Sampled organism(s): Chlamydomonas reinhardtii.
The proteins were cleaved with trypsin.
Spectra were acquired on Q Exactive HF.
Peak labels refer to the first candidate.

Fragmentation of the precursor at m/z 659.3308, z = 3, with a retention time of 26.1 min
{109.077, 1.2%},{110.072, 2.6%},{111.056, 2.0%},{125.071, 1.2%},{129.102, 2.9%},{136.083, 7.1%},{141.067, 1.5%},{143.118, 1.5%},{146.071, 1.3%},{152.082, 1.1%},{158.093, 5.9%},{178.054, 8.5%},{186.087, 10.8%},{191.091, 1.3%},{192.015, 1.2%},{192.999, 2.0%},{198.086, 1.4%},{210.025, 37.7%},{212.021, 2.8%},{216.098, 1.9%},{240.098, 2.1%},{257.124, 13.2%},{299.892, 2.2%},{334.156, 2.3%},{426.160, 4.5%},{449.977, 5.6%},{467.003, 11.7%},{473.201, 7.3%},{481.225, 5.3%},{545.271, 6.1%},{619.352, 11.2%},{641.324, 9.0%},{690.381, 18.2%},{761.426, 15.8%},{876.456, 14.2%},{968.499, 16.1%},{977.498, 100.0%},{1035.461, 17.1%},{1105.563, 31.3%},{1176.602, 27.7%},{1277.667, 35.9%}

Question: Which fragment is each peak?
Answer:
a2: 158.09
b2: 186.09
int NT-H2O: 198.09
int NT: 216.10
b3-NH3: 240.10
b3: 257.12
y6: 619.35
y7: 690.38
y8: 761.43
y9: 876.46
y10: 977.50
y11: 1105.56
y12: 1176.60

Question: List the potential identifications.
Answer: NAAVNTQTAQTDAASGAKTR, confident

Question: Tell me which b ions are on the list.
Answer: b2 and b3.